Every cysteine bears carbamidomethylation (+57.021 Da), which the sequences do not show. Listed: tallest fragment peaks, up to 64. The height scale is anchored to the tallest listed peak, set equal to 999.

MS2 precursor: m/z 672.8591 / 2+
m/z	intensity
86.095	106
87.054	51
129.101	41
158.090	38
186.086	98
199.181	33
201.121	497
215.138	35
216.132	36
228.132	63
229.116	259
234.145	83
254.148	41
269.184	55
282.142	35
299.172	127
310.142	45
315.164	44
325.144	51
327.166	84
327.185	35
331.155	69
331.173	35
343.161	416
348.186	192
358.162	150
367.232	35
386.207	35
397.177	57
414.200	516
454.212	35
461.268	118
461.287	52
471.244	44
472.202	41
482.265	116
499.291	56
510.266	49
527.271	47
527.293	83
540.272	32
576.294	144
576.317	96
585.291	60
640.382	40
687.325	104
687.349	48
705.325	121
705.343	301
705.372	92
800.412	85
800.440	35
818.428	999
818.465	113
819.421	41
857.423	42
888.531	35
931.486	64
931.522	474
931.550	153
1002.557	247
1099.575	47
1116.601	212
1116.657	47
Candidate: DLNAILEDLNSK [99%]
Mods: none; Calculated mass: 1343.6933 Da; Share of listed intensity explained: 75%
Labelled peaks:
86.095	106	imm. L/I
87.054	51	imm. N
129.101	41	y1-H2O
158.090	38	?
186.086	98	internal NA
199.181	33	?
201.121	497	a2
215.138	35	?
216.132	36	y2-H2O
228.132	63	internal LN
229.116	259	b2
234.145	83	y2
254.148	41	?
269.184	55	?
282.142	35	?
299.172	127	internal LNA
310.142	45	?
315.164	44	a3
325.144	51	b3-H2O
327.166	84	?
327.185	35	?
331.155	69	y3-NH3
331.173	35	?
343.161	416	b3
348.186	192	y3
358.162	150	internal LED
367.232	35	?
386.207	35	a4
397.177	57	b4-NH3
414.200	516	b4
454.212	35	?
461.268	118	y4
461.287	52	?
471.244	44	internal ILED
472.202	41	internal EDLN
482.265	116	?
499.291	56	?
510.266	49	?
527.271	47	?
527.293	83	?
540.272	32	?
576.294	144	y5
576.317	96	?
585.291	60	?
640.382	40	?
687.325	104	y6-H2O
687.349	48	?
705.325	121	?
705.343	301	y6
705.372	92	?
800.412	85	y7-H2O
800.440	35	?
818.428	999	y7
818.465	113	?
819.421	41	?
857.423	42	?
888.531	35	?
931.486	64	?
931.522	474	y8
931.550	153	?
1002.557	247	y9
1099.575	47	y10-NH3
1116.601	212	y10
1116.657	47	?

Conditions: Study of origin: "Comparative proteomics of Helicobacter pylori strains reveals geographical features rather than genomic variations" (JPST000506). Experimental condition: organism: Helicobacter pylori. Digested with trypsin.